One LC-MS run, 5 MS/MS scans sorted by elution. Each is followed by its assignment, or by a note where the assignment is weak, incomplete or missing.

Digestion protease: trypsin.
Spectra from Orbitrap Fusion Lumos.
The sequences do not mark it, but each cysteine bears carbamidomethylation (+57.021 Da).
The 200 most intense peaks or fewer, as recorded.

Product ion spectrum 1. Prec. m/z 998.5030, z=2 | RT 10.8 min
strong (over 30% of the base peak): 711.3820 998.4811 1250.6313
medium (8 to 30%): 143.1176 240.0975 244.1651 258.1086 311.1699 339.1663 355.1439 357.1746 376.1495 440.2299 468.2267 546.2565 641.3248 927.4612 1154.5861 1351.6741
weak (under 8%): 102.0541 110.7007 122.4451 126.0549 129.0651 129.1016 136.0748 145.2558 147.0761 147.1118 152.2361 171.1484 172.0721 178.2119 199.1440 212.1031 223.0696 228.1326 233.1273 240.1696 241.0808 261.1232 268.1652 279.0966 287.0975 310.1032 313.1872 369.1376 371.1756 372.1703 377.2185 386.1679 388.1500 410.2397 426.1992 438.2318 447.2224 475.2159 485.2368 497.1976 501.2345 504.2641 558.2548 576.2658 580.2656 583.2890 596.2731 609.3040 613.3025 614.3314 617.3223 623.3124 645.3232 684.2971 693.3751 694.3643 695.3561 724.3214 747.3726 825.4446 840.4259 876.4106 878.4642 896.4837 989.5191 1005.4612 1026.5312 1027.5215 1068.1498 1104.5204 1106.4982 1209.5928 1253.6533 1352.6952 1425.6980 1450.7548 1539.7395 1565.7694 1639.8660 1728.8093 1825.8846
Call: unidentified

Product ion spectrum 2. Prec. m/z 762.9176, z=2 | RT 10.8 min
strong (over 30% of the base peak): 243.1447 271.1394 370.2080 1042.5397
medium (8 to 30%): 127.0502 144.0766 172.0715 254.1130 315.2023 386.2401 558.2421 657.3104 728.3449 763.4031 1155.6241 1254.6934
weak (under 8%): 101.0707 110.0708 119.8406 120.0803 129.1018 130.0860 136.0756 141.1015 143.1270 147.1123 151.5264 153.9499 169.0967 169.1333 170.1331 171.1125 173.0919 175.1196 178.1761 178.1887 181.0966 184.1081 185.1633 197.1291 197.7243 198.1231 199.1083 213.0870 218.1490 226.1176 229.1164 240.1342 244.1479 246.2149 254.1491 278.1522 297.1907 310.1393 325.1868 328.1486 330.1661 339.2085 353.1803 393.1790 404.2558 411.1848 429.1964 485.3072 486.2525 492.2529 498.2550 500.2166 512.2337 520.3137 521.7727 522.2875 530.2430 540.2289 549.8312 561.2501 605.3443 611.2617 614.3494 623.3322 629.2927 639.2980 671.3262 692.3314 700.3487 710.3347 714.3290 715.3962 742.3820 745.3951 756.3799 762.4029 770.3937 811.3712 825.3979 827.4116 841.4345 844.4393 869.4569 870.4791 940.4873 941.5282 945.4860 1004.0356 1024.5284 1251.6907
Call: unidentified

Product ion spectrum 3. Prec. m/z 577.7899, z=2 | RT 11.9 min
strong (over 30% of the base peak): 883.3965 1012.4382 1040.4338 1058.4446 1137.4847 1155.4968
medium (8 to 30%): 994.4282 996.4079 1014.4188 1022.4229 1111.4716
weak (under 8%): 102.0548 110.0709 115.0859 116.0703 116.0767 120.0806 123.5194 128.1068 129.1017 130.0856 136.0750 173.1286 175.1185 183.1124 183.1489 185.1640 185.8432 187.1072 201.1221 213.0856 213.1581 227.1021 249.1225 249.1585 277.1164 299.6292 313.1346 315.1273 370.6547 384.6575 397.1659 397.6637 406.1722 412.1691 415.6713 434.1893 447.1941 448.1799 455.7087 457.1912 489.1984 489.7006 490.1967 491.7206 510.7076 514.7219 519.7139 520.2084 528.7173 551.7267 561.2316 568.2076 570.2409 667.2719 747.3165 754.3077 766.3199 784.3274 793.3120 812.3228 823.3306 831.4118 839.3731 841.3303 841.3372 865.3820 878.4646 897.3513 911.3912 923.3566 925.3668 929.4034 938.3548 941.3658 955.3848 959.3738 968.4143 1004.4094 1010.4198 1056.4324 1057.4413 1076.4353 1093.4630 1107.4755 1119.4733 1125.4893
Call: unassigned

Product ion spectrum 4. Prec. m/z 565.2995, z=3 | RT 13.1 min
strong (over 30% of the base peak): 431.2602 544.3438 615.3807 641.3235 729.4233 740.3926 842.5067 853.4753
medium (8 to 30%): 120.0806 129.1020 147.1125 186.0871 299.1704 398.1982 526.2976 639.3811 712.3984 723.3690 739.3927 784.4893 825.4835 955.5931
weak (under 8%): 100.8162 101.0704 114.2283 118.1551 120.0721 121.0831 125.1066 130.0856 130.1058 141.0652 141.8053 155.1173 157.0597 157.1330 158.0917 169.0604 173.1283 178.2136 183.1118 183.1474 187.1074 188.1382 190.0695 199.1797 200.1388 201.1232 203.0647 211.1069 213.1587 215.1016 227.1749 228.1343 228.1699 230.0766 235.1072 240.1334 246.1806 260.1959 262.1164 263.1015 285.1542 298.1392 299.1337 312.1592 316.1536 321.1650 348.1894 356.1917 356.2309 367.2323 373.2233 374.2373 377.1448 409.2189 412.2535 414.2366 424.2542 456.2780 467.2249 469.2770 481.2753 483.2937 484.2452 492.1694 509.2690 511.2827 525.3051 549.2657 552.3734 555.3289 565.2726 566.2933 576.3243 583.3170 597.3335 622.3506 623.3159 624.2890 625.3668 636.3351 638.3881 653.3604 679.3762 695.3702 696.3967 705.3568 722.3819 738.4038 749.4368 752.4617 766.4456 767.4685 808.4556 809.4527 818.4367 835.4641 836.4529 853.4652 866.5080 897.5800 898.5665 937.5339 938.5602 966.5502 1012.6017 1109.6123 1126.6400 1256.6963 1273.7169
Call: no confident match

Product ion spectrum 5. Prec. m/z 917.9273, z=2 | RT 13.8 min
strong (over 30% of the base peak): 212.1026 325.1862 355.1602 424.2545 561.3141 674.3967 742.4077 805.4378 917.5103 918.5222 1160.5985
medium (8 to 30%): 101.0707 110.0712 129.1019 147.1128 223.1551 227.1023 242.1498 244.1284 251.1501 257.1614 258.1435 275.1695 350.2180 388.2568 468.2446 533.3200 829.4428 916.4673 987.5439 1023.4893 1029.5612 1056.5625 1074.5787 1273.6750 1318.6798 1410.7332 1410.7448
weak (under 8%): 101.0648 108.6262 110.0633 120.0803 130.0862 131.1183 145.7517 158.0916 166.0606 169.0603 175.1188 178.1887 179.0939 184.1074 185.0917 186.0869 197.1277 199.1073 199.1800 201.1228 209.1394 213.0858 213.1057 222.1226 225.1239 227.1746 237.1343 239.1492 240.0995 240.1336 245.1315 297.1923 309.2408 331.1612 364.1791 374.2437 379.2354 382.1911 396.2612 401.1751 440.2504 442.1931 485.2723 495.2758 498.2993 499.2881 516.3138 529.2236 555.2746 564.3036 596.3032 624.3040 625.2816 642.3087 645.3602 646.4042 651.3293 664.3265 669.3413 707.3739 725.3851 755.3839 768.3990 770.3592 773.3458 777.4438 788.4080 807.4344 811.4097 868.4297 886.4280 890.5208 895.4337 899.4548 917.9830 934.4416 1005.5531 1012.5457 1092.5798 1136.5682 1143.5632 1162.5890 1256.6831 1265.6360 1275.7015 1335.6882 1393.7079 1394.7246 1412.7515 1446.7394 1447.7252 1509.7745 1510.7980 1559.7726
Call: unidentified